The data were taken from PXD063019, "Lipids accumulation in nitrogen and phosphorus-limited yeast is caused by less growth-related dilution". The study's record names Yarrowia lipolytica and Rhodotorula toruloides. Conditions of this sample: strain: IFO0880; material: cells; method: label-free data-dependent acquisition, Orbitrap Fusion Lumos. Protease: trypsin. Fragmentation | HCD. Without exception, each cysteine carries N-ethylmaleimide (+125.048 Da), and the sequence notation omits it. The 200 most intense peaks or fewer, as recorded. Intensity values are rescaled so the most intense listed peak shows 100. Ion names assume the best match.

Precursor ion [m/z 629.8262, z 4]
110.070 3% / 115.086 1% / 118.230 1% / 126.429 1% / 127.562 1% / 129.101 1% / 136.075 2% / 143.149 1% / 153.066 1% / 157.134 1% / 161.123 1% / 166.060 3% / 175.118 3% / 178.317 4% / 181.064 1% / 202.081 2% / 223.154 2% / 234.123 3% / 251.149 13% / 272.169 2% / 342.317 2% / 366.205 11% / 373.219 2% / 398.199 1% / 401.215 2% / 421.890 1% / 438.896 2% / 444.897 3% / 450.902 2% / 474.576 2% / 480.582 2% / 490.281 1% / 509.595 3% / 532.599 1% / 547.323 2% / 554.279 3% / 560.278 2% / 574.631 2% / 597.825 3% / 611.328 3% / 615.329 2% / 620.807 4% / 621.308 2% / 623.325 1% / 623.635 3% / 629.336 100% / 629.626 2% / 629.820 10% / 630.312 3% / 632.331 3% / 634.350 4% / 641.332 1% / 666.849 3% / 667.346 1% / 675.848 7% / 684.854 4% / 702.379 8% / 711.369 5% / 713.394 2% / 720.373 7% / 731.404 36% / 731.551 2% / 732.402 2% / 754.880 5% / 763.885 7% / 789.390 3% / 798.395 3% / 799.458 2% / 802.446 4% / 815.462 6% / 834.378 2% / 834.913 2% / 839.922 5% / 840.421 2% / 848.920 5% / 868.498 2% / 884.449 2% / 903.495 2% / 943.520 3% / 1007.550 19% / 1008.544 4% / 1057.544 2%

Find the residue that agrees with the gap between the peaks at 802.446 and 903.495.
The spacing of 101.049 matches threonine (T), whose residue mass is 101.048.

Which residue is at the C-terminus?
R (arginine).

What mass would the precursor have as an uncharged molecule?
2515.276 Da. Working: subtract the proton mass 1.00728 from the m/z, then multiply by 4.

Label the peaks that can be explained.
175.118: y1 | 547.323: y5 | 634.350: y6 | 731.404: y7 | 366.205: y7++ | 802.446: y8 | 903.495: y9 | 251.149: b2 | 799.458: b7 | 597.825: b11++ | 641.332: b12++ | 684.854: b13++ | 720.373: b14++ | 480.582: b14+++ | 763.885: b15++ | 509.595: b15+++ | 713.394: y7-H2O | 632.331: b12-H2O++ | 675.848: b13-H2O++ | 711.369: b14-H2O++ | 754.880: b15-H2O++ | 798.395: b16-H2O++ | 848.920: b17-H2O++ | 884.449: b18-H2O++ | 223.154: a2 | 202.081: int NS | 110.070: immonium H | 732.402: y7 isotope

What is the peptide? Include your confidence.
HLAILNHPSPNSSASSTAPSSTLAR [confident]

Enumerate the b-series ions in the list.
b2, b7, b11, b12, b13, b14 and b15.

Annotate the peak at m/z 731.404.
m/z 731.404 = y7; the last 7 residues (PSSTLAR), charge 1+.

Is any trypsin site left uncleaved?
No.

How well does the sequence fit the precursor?
Against the calculated m/z of 629.8268, the error is -0.9 ppm.